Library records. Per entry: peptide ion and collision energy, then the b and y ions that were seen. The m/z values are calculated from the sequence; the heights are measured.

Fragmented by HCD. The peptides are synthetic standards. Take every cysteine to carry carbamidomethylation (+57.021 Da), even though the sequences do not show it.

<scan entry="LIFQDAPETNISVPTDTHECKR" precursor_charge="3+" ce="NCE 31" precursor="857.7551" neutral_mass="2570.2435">
<mass>175.119 227.175 365.177 374.244 415.701 463.245 473.214 502.302 523.738 572.264 592.287 617.329 621.798 665.314 688.366 721.856 729.346 778.878 829.402 830.394 893.923 914.462 942.449 977.968 1015.509 1035.481 1046.468 1099.511 1129.552 1143.521 1173.045 1242.590 1329.622 1442.706 1556.749 1657.796</mass>
<rel>7.7 32.6 2.1 4.4 3.0 4.5 1.9 2.0 1.3 35.8 5.1 4.0 3.7 5.3 5.2 4.5 4.9 2.5 6.9 18.7 2.0 1.9 62.9 23.2 2.2 16.6 3.7 7.9 1.7 100.0 16.2 11.1 26.9 5.1 2.6 2.0</rel>
<annotation>"y1" "b2" "y5²⁺" "b3" "y6²⁺" "y3" "y7²⁺" "b4" "y8²⁺" "y9²⁺" "y4" "b5" "y10²⁺" "y11²⁺" "b6" "y12²⁺" "y5" "y13²⁺" "y14²⁺" "y6" "y15²⁺" "b8" "y16²⁺" "y17²⁺" "b9" "y18²⁺" "y8" "y19²⁺" "b10" "y9" "y20²⁺" "y10" "y11" "y12" "y13" "y14"</annotation>
</scan>

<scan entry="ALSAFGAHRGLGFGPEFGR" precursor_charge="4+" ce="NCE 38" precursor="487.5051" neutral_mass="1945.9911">
<mass>175.119 185.128 190.108 232.140 272.160 303.156 331.666 343.198 379.209 380.209 405.201 508.251 535.608 541.299 569.809 588.297 596.815 605.304 643.344 662.326 665.344 671.854 700.863 720.381 729.373 802.908 809.394 838.426 866.416 881.942 979.500 1036.521</mass>
<rel>35.1 33.9 1.4 22.1 9.5 28.8 4.7 0.9 96.0 18.8 5.7 59.4 1.9 1.3 1.7 8.2 9.4 41.0 1.4 39.6 24.8 1.4 18.2 10.7 100.0 56.6 9.3 9.4 23.7 5.4 4.4 26.0</rel>
<annotation>"y1" "b2" "y3²⁺" "y2" "b3" "y5²⁺" "y6²⁺" "b4" "y3" "b12³⁺" "y7²⁺" "y4" "y15³⁺" "b11²⁺" "b12²⁺" "y17³⁺" "y11²⁺" "y5" "b13²⁺" "y6" "y12²⁺" "b14²⁺" "y13²⁺" "b15²⁺" "y14²⁺" "y15²⁺" "y7" "y16²⁺" "y8" "y17²⁺" "y9" "y10"</annotation>
</scan>

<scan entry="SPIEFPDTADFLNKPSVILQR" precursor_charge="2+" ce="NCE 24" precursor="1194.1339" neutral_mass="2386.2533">
<mass>175.119 185.092 298.176 303.178 416.262 427.219 529.346 574.287 671.340 786.367 801.454 812.499 887.415 907.494 940.594 958.452 981.028 1045.549 1054.637 1073.479 1102.092 1150.618 1167.721 1220.547 1314.789 1333.631 1429.816 1447.674 1500.853 1575.769 1601.901 1716.928 1813.981 1858.922 1961.049 1972.006</mass>
<rel>14.2 4.3 10.2 7.7 17.4 54.8 24.2 80.9 3.8 20.8 13.2 100.0 9.9 78.2 17.7 9.1 73.2 44.6 24.8 42.8 21.0 7.6 17.4 10.5 44.6 8.7 15.2 8.8 9.9 24.8 24.9 5.4 64.8 4.4 9.4 4.5</rel>
<annotation>"y1" "b2" "b3" "y2" "y3" "b4" "y4" "b5" "b6" "b7" "y14²⁺" "y7" "b8" "y16²⁺" "y8" "b9" "y17²⁺" "y18²⁺" "y9" "b10" "y19²⁺" "y20²⁺" "y10" "b11" "y11" "b12" "y12" "b13" "y13" "b14" "y14" "y15" "y16" "b17" "y17" "b18"</annotation>
</scan>

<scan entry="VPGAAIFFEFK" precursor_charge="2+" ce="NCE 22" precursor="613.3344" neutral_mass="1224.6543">
<mass>147.113 197.128 254.150 294.181 325.187 396.224 423.224 509.308 515.274 563.800 570.292 656.377 717.361 803.445 830.445 901.482 932.488 972.519 1029.540 1079.556 1126.593</mass>
<rel>1.3 6.5 1.1 8.9 4.6 3.5 0.7 3.4 0.5 100.0 2.2 0.9 5.8 0.7 4.6 6.9 5.9 1.8 14.2 1.0 3.7</rel>
<annotation>"y1" "b2" "b3" "y2" "b4" "b5" "y3" "b6" "y9²⁺" "y10²⁺" "y4" "b7" "y5" "b8" "y6" "y7" "b9" "y8" "y9" "b10" "y10"</annotation>
</scan>

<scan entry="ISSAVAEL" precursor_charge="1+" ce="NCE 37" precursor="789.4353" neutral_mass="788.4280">
<mass>132.102 201.123 261.145 288.155 332.182 359.193 458.261</mass>
<rel>8.8 100.0 9.4 44.3 9.3 60.4 14.9</rel>
<annotation>"y1" "b2" "y2" "b3" "y3" "b4" "b5"</annotation>
</scan>

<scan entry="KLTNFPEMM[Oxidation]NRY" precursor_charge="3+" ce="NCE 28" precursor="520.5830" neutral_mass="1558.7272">
<mass>182.081 242.186 300.134 338.182 343.234 351.203 365.654 452.225 457.277 478.702 552.236 599.261 604.345 730.301 830.441 859.344 956.396 961.481</mass>
<rel>100.0 19.6 0.7 1.7 2.3 2.6 9.0 8.8 10.2 29.6 3.1 18.3 31.1 18.7 13.9 6.2 6.9 1.9</rel>
<annotation>"y1" "b2" "y4²⁺" "y2" "b3" "b6²⁺" "y5²⁺" "y3" "b4" "y7²⁺" "y8²⁺" "y4" "b5" "y5" "b7" "y6" "y7" "b8"</annotation>
</scan>

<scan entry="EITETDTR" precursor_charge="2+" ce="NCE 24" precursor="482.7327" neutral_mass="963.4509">
<mass>175.119 243.134 246.624 276.167 311.146 344.182 361.669 391.194 418.211 473.224 492.241 574.272 621.284 689.299 722.332 835.416</mass>
<rel>3.2 20.3 0.3 39.0 1.2 2.5 39.3 19.4 2.4 0.8 69.5 0.3 40.3 0.6 100.0 0.9</rel>
<annotation>"y1" "b2" "y4²⁺" "y2" "y5²⁺" "b3" "y6²⁺" "y3" "y7²⁺" "b4" "y4" "b5" "y5" "b6" "y6" "y7"</annotation>
</scan>

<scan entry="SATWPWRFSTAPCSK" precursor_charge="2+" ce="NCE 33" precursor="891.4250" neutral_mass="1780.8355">
<mass>147.113 159.076 234.145 260.124 394.175 491.228 562.265 668.827 750.345 761.867 885.437 1119.537 1220.585 1239.594 1291.622 1336.647 1522.726 1623.774 1635.737</mass>
<rel>20.2 10.0 27.0 13.6 18.1 97.6 13.3 40.4 9.8 29.2 10.0 9.1 19.4 13.2 66.1 100.0 15.0 11.0 9.3</rel>
<annotation>"y1" "b2" "y2" "b3" "y3" "y4" "y5" "y11²⁺" "y7" "y12²⁺" "b7" "b9" "b10" "y10" "b11" "y11" "y12" "y13" "b14"</annotation>
</scan>

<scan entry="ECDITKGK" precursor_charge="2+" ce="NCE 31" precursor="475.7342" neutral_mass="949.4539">
<mass>147.113 204.134 332.229 433.277 546.361 661.388</mass>
<rel>73.5 79.0 71.6 100.0 83.3 81.6</rel>
<annotation>"y1" "y2" "y3" "y4" "y5" "y6"</annotation>
</scan>

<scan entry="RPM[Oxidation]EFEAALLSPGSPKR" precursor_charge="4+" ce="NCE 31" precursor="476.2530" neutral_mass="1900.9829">
<mass>175.119 200.637 201.102 244.153 254.161 265.623 272.664 303.214 318.863 321.190 339.157 364.706 400.267 401.197 403.679 421.248 439.197 458.258 474.716 477.790 487.299 513.309 530.239 544.320 548.827 641.373 677.308 728.405 806.350 841.489 877.387 948.424 954.573 1061.508</mass>
<rel>8.5 0.5 1.2 0.8 16.5 1.8 1.6 0.4 1.3 100.0 1.8 61.3 8.8 6.8 7.4 20.1 7.5 0.5 4.9 10.7 5.7 7.7 39.5 22.9 5.2 79.3 24.3 51.8 36.2 15.6 21.3 17.7 1.7 2.5</rel>
<annotation>"y1" "y3²⁺" "b3²⁺" "y4²⁺" "b2" "b4²⁺" "y5²⁺" "y2" "y9³⁺" "y6²⁺" "b5²⁺" "y7²⁺" "y3" "b3" "b6²⁺" "y8²⁺" "b7²⁺" "y13³⁺" "b8²⁺" "y9²⁺" "y4" "y10²⁺" "b4" "y5" "y11²⁺" "y6" "b5" "y7" "b6" "y8" "b7" "b8" "y9" "b9"</annotation>
</scan>

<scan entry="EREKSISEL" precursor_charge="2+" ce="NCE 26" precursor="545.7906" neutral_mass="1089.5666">
<mass>132.102 261.145 286.151 348.177 372.206 415.194 415.722 480.243 481.269 543.289 548.293 630.321 743.405 830.437 959.479</mass>
<rel>6.5 10.1 4.7 19.7 4.5 3.8 8.0 100.0 35.9 14.2 3.9 6.3 52.9 29.7 11.7</rel>
<annotation>"y1" "y2" "b2" "y3" "b6²⁺" "b3" "b7²⁺" "b8²⁺" "y8²⁺" "b4" "y5" "b5" "b6" "b7" "b8"</annotation>
</scan>

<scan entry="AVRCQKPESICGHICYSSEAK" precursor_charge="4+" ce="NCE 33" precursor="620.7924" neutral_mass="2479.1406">
<mass>147.113 171.113 218.150 420.729 485.250 508.578 521.257 528.766 576.261 579.924 599.617 615.303 656.276 665.324 684.320 693.834 743.398 756.334 762.364 818.906 820.856 844.351 869.382 957.435</mass>
<rel>71.8 18.4 77.0 16.7 18.5 51.4 41.6 14.9 16.5 30.3 76.7 90.2 30.1 13.1 40.4 17.2 83.7 53.2 100.0 26.9 29.3 97.6 79.2 33.8</rel>
<annotation>"y1" "b2" "y2" "b7²⁺" "b8²⁺" "b13³⁺" "y5" "b9²⁺" "y10²⁺" "y15³⁺" "b15³⁺" "b5" "y11²⁺" "b11²⁺" "y6" "b12²⁺" "b6" "y13²⁺" "b13²⁺" "b14²⁺" "y14²⁺" "y7" "y15²⁺" "y8"</annotation>
</scan>

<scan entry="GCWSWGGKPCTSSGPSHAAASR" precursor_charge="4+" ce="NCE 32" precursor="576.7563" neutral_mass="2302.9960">
<mass>159.092 175.119 218.059 306.664 333.188 398.707 404.139 404.225 427.217 462.546 470.733 475.262 505.244 543.258 564.773 605.285 612.321 634.295 644.789 693.315 696.322 757.362 785.873 796.406 814.384 853.427 907.424 940.460 950.940 1027.492 1128.539 1385.623</mass>
<rel>77.2 12.9 48.9 10.6 6.1 13.4 5.9 20.3 11.6 10.2 5.9 32.5 12.0 42.1 12.0 36.8 14.4 45.0 11.7 100.0 18.7 7.2 8.6 12.3 47.1 17.8 24.3 13.5 11.2 8.0 7.9 13.3</rel>
<annotation>"imm. W" "y1" "b2" "y6²⁺" "y3" "y8²⁺" "b3" "y4" "y9²⁺" "y14³⁺" "y10²⁺" "y5" "y15³⁺" "y17³⁺" "y12²⁺" "y18³⁺" "y6" "y19³⁺" "y13²⁺" "y14²⁺" "y20³⁺" "y15²⁺" "y16²⁺" "y8" "y17²⁺" "y9" "y18²⁺" "y10" "y19²⁺" "y11" "y12" "y14"</annotation>
</scan>

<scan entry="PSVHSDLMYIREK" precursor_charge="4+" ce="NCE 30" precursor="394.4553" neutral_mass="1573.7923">
<mass>147.113 185.092 211.113 254.629 273.174 276.155 284.160 312.143 368.685 420.226 421.219 431.220 432.257 476.768 493.254 534.281 545.341 577.797 623.278 646.327 708.404 736.362 839.444 867.403 952.528 1067.555 1154.587</mass>
<rel>7.6 4.7 23.0 1.5 2.2 1.9 3.6 41.0 13.8 12.8 8.7 23.7 30.8 10.6 9.1 9.4 56.2 14.0 17.6 20.3 100.0 16.2 37.5 6.3 5.6 2.2 4.1</rel>
<annotation>"y1" "b2" "b4²⁺" "b5²⁺" "y4²⁺" "y2" "b3" "b6²⁺" "b7²⁺" "y6²⁺" "b4" "y10³⁺" "y3" "y7²⁺" "y12³⁺" "y8²⁺" "y4" "y9²⁺" "b6" "y10²⁺" "y5" "b7" "y6" "b8" "y7" "y8" "y9"</annotation>
</scan>